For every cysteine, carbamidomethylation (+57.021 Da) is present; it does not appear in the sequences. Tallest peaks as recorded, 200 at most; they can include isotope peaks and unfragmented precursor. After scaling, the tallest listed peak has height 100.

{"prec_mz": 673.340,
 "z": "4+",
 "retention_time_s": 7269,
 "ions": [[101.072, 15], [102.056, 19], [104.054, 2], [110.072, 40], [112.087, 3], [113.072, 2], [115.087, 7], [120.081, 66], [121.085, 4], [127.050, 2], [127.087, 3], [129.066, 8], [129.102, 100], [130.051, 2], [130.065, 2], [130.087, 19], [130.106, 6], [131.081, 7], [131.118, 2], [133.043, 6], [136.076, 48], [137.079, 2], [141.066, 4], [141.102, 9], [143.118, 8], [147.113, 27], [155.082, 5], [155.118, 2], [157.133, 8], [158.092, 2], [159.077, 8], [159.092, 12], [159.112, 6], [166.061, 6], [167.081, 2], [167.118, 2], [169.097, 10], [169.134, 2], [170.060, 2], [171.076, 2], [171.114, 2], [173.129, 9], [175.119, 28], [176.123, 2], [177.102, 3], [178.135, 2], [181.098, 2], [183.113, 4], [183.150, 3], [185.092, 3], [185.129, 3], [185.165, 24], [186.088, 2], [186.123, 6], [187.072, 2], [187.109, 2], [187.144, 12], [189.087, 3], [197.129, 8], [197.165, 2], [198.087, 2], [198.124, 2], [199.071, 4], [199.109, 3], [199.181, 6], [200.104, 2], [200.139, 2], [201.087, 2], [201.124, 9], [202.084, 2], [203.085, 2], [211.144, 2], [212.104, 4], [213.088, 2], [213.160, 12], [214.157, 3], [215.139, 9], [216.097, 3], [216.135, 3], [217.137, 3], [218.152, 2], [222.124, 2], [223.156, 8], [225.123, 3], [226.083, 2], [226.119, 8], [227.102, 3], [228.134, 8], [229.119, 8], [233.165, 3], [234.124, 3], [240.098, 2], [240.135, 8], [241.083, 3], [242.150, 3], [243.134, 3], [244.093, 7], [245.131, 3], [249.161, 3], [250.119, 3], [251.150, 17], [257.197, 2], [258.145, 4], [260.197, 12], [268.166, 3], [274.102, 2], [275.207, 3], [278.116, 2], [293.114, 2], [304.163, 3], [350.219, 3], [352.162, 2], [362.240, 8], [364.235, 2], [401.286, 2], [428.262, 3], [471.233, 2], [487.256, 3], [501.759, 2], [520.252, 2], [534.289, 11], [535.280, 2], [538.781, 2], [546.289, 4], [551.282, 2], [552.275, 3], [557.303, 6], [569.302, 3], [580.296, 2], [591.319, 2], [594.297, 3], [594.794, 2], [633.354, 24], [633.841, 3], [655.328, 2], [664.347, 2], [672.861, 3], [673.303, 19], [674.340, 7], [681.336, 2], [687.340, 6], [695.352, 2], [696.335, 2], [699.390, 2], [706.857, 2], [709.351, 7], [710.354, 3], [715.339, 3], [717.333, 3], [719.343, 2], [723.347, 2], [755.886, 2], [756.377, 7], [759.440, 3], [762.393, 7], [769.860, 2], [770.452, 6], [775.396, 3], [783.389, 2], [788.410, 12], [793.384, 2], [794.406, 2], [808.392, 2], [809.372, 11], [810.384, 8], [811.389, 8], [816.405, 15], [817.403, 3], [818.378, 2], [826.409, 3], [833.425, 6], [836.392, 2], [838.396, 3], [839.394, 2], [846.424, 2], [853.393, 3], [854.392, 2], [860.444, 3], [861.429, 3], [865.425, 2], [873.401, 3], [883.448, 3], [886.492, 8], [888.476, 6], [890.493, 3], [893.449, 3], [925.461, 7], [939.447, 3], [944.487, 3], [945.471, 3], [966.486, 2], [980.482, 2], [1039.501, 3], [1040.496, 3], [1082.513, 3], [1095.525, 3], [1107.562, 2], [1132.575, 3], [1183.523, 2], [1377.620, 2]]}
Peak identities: 147.113 = y1 +K, 275.207 = y2 +K, 362.240 = y3 +S, 534.289 = y5 +GD, 633.354 = y6 +V, 762.393 = y7 +E, 925.461 = y8 +Y, 1039.501 = y9 +N, 520.252 = y9++, 428.262 = b4, 557.303 = b5 +E, 717.333 = b6 +C, 816.405 = b7 +V, 944.487 = b8 +K, 594.297 = b10++ +DQ, 696.335 = b12++ +FG, 769.860 = b13++ +F, 826.409 = b14++ +I, 551.282 = b14+++, 883.448 = b15++ +N, 129.102 = y1-H2O, 130.087 = y1-NH3, 257.197 = y2-H2O, 687.340 = b12-H2O++, 788.410 = a7, 352.162 = internal FGF, 101.072 = imm Q, 102.056 = imm E, 112.087 = imm R-NH3, 120.081 = imm F, 133.043 = imm C(cam), 136.076 = imm Y, 121.085 = imm F iso1, 137.079 = imm Y iso1, 594.794 = b10++ iso1, 817.403 = b7 iso1, 1040.496 = y9 iso1
Peptide: RATVECVKDQFGFINYEVGDSKK 99%
Modifications: only the fixed ones
Chemical formula: C118H184N32O38S
Share of listed intensity explained: 38%
Organism: Homo sapiens
Order taken from the database: R1-V4, D9-Q10, F11-G12, G19-D20

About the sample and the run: The specimen is from Homo sapiens. The sample: material: peripheral blood mononuclear cells; treatment: inflammatory stimulation; extract: cytoplasmic protein fraction; method: Q Exactive, shotgun LC-MS/MS. Cleaved with trypsin. Fragmentation was carried out by HCD.